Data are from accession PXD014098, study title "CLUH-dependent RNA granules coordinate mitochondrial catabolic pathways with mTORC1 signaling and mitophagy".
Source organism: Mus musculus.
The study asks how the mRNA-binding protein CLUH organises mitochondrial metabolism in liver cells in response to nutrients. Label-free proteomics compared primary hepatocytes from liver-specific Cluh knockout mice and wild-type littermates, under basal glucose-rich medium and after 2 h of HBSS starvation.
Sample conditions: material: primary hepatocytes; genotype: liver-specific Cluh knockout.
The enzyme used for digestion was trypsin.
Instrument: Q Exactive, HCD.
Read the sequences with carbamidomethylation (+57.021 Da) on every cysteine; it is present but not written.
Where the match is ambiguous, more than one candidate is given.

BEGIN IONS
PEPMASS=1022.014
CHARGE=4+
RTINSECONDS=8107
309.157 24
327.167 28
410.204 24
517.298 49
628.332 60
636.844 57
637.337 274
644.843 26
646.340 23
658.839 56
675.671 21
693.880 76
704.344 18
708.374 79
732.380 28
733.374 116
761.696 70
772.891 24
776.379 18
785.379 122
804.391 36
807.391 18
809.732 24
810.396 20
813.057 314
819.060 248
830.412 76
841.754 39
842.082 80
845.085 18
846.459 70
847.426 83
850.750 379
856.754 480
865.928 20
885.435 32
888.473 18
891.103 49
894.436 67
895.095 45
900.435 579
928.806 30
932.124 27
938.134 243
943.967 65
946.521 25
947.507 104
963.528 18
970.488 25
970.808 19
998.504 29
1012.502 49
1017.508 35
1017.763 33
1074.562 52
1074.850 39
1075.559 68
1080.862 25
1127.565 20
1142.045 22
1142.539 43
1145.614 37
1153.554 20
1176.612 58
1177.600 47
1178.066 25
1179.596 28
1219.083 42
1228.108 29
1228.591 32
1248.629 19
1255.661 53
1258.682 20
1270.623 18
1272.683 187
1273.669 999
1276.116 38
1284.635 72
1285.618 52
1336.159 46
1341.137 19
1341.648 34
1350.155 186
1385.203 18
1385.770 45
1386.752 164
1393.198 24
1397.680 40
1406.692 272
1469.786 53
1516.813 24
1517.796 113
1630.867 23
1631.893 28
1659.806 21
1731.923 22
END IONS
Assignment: EGRVISHAISEHVEDAGVHSGDATLMLPTQTISQ[Deamidated]GAIEK
Confidence: very high
Modified residues: deamidation on Q34 | Intensity explained: 71% | Cleavages seen: 25 of 38 | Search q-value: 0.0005 | Protein match: Carbamoyl-phosphate synthase [ammonia], mitochondrial (Cps1, Q8C196) | Position in protein: 1184-1222 | Species: Mus musculus | Precursor neutral mass: 4084.027 Da
Fragment annotation: int. PTQ-H2O (309.157), int. PTQ (327.167), y5 (517.298), y6-H2O (628.332), y12++ (637.337), y6 (646.340), b12++ (658.839), y13++ (693.880), b20+++ (704.344), b13++ (708.374), y7 (733.374), b22+++ (761.696), b14++ (772.891), b23+++ (785.379), b24+++ (819.060), b15++ (830.412), y8 (846.459), b25+++ (856.754), b16++ (865.928), b17-H2O++ (885.435), b17++ (894.436), b26+++ (900.435), b27+++ (938.134), b18++ (943.967), b9-NH3 (946.521), y9 (947.507), b9 (963.528), b28+++ (970.488), b19++ (1012.502), prec-H2O++++ (1017.508), prec-NH3++++ (1017.763), y10 (1075.559), b22++ (1142.045), b22++ isotope (1142.539), y11 (1176.612), b11 (1179.596), b24-H2O++ (1219.083), y12-H2O (1255.661), b37+++ (1270.623), y12 (1273.669), b25-NH3++ (1276.116), b25++ (1284.635), b26-H2O++ (1341.137), b26-NH3++ (1341.648), b26++ (1350.155), y27++ (1385.203), y13 (1386.752), b27-H2O++ (1397.680), b27++ (1406.692), y14 (1517.796), y15 (1630.867), b15 (1659.806), y16 (1731.923)